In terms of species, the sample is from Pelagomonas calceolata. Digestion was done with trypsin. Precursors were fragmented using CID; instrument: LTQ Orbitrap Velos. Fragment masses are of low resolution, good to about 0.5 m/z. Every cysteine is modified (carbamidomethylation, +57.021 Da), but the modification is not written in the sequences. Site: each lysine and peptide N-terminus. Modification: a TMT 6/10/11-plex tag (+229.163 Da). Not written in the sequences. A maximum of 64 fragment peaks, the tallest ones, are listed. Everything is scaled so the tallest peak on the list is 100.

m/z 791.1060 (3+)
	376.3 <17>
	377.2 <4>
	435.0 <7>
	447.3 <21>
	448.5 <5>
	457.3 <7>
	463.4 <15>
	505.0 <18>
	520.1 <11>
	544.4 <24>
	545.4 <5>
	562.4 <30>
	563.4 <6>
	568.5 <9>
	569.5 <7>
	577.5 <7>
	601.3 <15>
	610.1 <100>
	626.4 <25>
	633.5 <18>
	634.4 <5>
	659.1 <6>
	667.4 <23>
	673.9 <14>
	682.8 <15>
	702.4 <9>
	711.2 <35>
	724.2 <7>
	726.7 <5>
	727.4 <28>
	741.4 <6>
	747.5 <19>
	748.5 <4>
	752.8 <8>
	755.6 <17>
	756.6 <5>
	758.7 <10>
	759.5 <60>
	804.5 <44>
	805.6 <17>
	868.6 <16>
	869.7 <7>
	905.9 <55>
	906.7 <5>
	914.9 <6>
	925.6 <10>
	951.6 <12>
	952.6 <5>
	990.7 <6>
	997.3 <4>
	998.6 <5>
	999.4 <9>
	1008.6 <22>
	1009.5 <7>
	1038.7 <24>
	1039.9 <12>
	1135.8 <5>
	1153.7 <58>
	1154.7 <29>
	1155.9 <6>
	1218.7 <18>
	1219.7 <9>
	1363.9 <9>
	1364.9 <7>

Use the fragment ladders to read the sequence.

The neutral mass is 2370.296 Da for the 3+ precursor at m/z 791.1060.

y ladder as read from the C-terminus, with water plus a proton (19.018) as the base:
y1 376.3: +357.3 = K(+229.16)
y2 447.3: +71.0 = A
y3 562.4: +115.1 = D
y4 633.5: +71.1 = A
y5 747.5: +114.0 = N
y6 804.5: +57.0 = G
y7 951.6: +147.1 = F
y8 1008.6: +57.0 = G
y10 1218.7: +210.1 = maybe L/I + P; order not shown
Step from the last y ion to MH+: 1152.6 = an unresolved gap

b-ion series, N-terminus onward, starting at 1.007 (a proton):
b ion 457.3: +456.3 = maybe A + R, or L/I + N, or Q + V, after taking off the terminal +229.16; order not shown
b ion 544.4: +87.1 = S
b ion 755.6: +211.2 = maybe N + P; order not shown
b ion 868.6: +113.0 = L/I
b ion 925.6: +57.0 = G
b ion 1038.7: +113.1 = L/I
b ion 1153.7: +115.0 = D
b ion 1363.9: +210.2 = maybe L/I + P; order not shown

What the steps support is [456.3 Da]S[211.2 Da]LGLD[210.2 Da]GFGNADAK; they leave the rest open. L is written for L/I.

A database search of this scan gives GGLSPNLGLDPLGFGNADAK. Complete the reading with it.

Gap 456.3 -> (tmt)-GGL (456.290)
Gap 211.2 -> PN (211.096)
Gap 210.2 -> PL (210.137)
Calculated mass 2370.295 Da; observed 2370.296 Da.

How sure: 99%
Fragment assignments: y1 +K (376.3); y2 +A (447.3); y3 +D (562.4); y4 +A (633.5); y5 +N (747.5); y6 +G (804.5); y7 +F (951.6); y8 +G (1008.6); y8^2 (505.0); y10 +PL (1218.7); y10^2 (610.1); y11^2 +D (667.4); y12^2 +L (724.2); y13^2 +G (752.8); b3 +GGL (457.3); b4 +S (544.4); b6 +PN (755.6); b7 +L (868.6); b8 +G (925.6); b8^2 (463.4); b9 +L (1038.7); b10 +D (1153.7); b10^2 (577.5); b12 +PL (1363.9); b12^2 (682.8); b13^2 +G (711.2); b17^2 (905.9); b19^2 +DA (998.6); y8-H2O (990.7); b10-H2O (1135.8); b10-H2O^2 (568.5); y1 iso1 (377.2); y2 iso1 (448.5); y3 iso1 (563.4); y4 iso1 (634.4); y5 iso1 (748.5); b6 iso1 (756.6); y6 iso1 (805.6); b7 iso1 (869.7); y7 iso1 (952.6); y8 iso1 (1009.5); b10 iso1 (1154.7); y10 iso1 (1219.7); b12 iso1 (1364.9)